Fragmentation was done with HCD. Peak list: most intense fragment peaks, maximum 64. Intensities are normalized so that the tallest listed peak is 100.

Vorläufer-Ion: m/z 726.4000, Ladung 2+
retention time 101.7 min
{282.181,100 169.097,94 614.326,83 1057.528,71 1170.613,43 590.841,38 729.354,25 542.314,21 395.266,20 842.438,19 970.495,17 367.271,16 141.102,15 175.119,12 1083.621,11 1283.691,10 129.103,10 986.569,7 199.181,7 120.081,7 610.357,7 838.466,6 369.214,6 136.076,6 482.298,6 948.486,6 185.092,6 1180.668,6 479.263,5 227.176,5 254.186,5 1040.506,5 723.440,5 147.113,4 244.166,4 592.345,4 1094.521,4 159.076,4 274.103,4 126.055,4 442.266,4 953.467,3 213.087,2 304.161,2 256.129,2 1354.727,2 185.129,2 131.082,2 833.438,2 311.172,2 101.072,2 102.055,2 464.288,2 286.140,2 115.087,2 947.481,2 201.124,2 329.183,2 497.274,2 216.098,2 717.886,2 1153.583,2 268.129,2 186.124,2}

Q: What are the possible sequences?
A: PAIISQLDPVNER
Posterior probability: 0.99

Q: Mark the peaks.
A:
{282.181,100 [b3] 169.097,94 [b2] 614.326,83 [y5] 1057.528,71 [y9] 1170.613,43 [y10] 590.841,38 [?] 729.354,25 [y6] 542.314,21 [?] 395.266,20 [b4] 842.438,19 [y7] 970.495,17 [y8] 367.271,16 [a4] 141.102,15 [a2] 175.119,12 [y1] 1083.621,11 [?] 1283.691,10 [y11] 129.103,10 [?] 986.569,7 [?] 199.181,7 [int II-CO] 120.081,7 [?] 610.357,7 [b6] 838.466,6 [b8] 369.214,6 [?] 136.076,6 [?] 482.298,6 [b5] 948.486,6 [?] 185.092,6 [int DP-CO] 1180.668,6 [?] 479.263,5 [?] 227.176,5 [int II] 254.186,5 [a3] 1040.506,5 [y9-NH3] 723.440,5 [b7] 147.113,4 [?] 244.166,4 [?] 592.345,4 [b6-H2O] 1094.521,4 [?] 159.076,4 [?] 274.103,4 [?] 126.055,4 [?] 442.266,4 [int IISQ] 953.467,3 [y8-NH3] 213.087,2 [int DP] 304.161,2 [y2] 256.129,2 [?] 1354.727,2 [y12] 185.129,2 [int AI] 131.082,2 [?] 833.438,2 [?] 311.172,2 [int PVN] 101.072,2 [imm(Q)] 102.055,2 [imm(E)] 464.288,2 [b5-H2O] 286.140,2 [?] 115.087,2 [?] 947.481,2 [?] 201.124,2 [int IS] 329.183,2 [int ISQ] 497.274,2 [?] 216.098,2 [int SQ] 717.886,2 [precursor-NH3^2] 1153.583,2 [y10-NH3] 268.129,2 [?] 186.124,2 [?]}